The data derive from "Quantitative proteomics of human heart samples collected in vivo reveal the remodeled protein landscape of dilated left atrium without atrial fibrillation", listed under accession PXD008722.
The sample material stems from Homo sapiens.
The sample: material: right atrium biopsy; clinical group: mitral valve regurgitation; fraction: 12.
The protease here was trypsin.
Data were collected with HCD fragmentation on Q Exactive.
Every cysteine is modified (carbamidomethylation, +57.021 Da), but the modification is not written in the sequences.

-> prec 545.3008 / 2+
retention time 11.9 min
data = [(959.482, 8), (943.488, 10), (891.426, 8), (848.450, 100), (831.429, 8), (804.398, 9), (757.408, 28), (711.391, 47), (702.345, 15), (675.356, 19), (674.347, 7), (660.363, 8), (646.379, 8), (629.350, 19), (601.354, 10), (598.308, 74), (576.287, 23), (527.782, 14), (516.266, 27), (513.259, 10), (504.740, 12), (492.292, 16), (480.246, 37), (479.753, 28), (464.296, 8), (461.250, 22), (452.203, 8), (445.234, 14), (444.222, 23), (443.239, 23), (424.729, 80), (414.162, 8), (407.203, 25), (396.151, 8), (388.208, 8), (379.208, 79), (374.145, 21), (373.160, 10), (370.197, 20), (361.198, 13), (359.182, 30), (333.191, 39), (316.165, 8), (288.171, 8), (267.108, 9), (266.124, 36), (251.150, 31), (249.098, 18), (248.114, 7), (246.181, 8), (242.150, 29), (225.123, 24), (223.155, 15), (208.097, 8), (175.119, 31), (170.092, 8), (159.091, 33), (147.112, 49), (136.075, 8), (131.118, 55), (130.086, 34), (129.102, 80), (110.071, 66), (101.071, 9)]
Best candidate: LQHLHQWK, almost certain
Elemental formula: C51H76N16O11
Precursor mass error: -0.8 ppm
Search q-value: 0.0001
Source protein: Tryptophan--tRNA ligase, mitochondrial (WARS2, Q9UGM6)
Organism: Homo sapiens
Measured neutral mass: 1088.587 Da
Assignments:
mz,ion
848.450,y6
424.729,y6++
129.102,y1-H2O
379.208,b3
598.308,y4
110.071,immonium H
147.112,y1
711.391,y5
333.191,y2
480.246,y7-NH3++
266.124,int. QH
130.086,y1-NH3
159.091,immonium W
251.150,int. HL
242.150,b2
757.408,b6
516.266,int. QHLH
225.123,b2-NH3
443.239,y3-H2O
444.222,y3-NH3
461.250,y3
629.350,b5
492.292,b4
223.155,int. HL-CO
361.198,b3-H2O
601.354,a5
943.488,b7
101.071,immonium Q
452.203,int. HQW
388.208,int. HLH
464.296,a4
831.429,y6-NH3
959.482,y7-NH3
316.165,y2-NH3